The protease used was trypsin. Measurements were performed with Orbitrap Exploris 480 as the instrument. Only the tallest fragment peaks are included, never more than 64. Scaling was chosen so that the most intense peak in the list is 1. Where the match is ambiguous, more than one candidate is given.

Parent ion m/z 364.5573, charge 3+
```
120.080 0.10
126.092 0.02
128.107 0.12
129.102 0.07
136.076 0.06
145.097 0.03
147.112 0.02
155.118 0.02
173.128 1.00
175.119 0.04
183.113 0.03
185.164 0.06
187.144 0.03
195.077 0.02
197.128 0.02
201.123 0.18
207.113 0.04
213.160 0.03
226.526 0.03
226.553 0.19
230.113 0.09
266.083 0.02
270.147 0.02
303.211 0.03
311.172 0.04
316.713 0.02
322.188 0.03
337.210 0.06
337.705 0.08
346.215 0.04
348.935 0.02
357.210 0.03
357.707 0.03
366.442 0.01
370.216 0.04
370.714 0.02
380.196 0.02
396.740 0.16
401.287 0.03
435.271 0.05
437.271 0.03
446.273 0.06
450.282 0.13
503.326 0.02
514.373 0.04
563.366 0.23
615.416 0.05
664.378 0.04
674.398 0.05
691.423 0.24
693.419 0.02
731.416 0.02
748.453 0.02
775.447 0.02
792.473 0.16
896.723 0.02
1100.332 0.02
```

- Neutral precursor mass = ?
  The value is 1090.650 Da, the product of (m/z − 1.00728) and 3.

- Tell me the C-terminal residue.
  K = lysine.

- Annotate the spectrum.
  y1+ 147.112
y2+ 303.211
y3+ 450.282
y4+ 563.366
y5+ 691.423
y5++ 346.215
y6+ 792.473
y6++ 396.740
y7++ 446.273
b2+ 201.123
y1-H2O+ 129.102
y5-NH3+ 674.398
y5-NH3++ 337.705
y6-NH3+ 775.447
y7-H2O++ 437.271
b2-H2O+ 183.113
a2+ 173.128
int. LV-CO 185.164
int. LV 213.160
int. TQ 230.113
imm. F 120.080

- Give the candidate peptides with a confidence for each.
  SLVTQIFRK
Assignment confidence: 99%

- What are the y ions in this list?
  y1, y2, y3, y4, y5, y6 and y7.

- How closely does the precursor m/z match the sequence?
  Theoretical m/z 364.5572; mass error +0.2 ppm.

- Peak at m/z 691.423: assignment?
  It is y5+ at m/z 691.423: the last 5 residues (QIFRK), charge 1+.